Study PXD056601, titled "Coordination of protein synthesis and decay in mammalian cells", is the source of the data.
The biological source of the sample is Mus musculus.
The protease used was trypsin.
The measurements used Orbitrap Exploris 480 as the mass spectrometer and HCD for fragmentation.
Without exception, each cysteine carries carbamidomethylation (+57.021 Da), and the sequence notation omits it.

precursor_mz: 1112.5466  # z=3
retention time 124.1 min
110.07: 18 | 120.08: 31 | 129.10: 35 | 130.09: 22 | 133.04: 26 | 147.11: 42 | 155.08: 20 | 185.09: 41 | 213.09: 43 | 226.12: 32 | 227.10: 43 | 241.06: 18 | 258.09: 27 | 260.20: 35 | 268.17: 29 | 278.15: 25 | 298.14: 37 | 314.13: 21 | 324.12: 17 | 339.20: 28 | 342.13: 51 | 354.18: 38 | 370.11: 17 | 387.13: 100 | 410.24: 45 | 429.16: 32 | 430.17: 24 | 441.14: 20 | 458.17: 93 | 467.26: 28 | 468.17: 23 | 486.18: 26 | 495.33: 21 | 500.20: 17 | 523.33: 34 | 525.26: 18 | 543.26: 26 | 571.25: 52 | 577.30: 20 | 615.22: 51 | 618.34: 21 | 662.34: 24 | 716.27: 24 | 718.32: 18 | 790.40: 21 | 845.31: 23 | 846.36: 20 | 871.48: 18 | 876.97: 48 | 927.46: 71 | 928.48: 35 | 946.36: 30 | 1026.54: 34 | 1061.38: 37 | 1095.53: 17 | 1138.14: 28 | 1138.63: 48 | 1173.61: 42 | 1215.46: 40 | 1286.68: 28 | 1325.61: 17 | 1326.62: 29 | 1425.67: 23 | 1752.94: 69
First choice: DPESGETETDPGLAALPQQLLFVHQGETDLK (99%)
Modified residues: none | Calculated mass: 3334.6205 Da | Intensity explained: 65% | Protein match: Glutamate-rich WD repeat-containing protein 1 (Grwd1, Q810D6) | Location: 388-418 | Taxon: Mus musculus
Peaks accounted for: {"y8+": 927.46, "y15+": 1752.94, "b6+": 615.22, "b3+": 342.13, "y21++ isotope": 1138.63, "y15++": 876.97, "internal-ALPQ": 410.24, "b2+": 213.09, "internal-PE": 227.10, "y1+": 147.11, "y10+": 1173.61, "a2+": 185.09, "b12+": 1215.46, "internal-PQQ": 354.18, "b10+": 1061.38, "y1-H2O+": 129.10, "y2+": 260.20, "internal-PGLAAL": 523.33, "y9+": 1026.54, "internal-PQ": 226.12, "b4+": 429.16, "F immonium": 120.08, "b9+": 946.36, "internal-PGL": 268.17, "internal-LPQQ": 467.26, "internal-LPQ": 339.20, "y21++": 1138.14, "y11+": 1286.68, "b5+": 486.18, "y6+": 662.34, "b7+": 716.27, "b5-H2O+": 468.17, "b8+": 845.31, "y1-NH3+": 130.09, "y7+": 790.40, "a3+": 314.13, "internal-PG": 155.08, "H immonium": 110.07, "b3-H2O+": 324.12, "internal-PESGE": 500.20}